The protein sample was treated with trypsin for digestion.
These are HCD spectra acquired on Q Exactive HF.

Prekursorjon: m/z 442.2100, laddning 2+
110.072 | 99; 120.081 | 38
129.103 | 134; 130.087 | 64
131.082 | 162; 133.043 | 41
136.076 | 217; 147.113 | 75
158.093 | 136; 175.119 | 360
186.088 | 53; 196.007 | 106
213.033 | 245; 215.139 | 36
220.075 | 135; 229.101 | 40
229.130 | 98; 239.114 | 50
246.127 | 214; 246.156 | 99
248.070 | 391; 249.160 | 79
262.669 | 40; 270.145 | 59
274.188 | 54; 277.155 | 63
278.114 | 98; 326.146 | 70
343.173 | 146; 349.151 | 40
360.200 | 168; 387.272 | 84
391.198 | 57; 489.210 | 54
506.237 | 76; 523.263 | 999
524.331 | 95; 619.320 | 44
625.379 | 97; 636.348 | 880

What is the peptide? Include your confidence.
SC(cam)IYNAR (99%)

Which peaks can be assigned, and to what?
523.26: y4, 636.35: y5, 248.07: b2, 175.12: y1, 136.08: immonium Y, 360.20: y3, 343.17: y3-NH3, 158.09: y1-NH3, 220.08: a2, 246.16: y2, 229.13: y2-NH3, 278.11: internal YN, 249.16: internal IY-CO, 506.24: y4-NH3, 277.16: internal IY, 391.20: internal IYN, 186.09: internal NA, 619.32: y5-NH3, 133.04: immonium C(cam), 349.15: internal YNA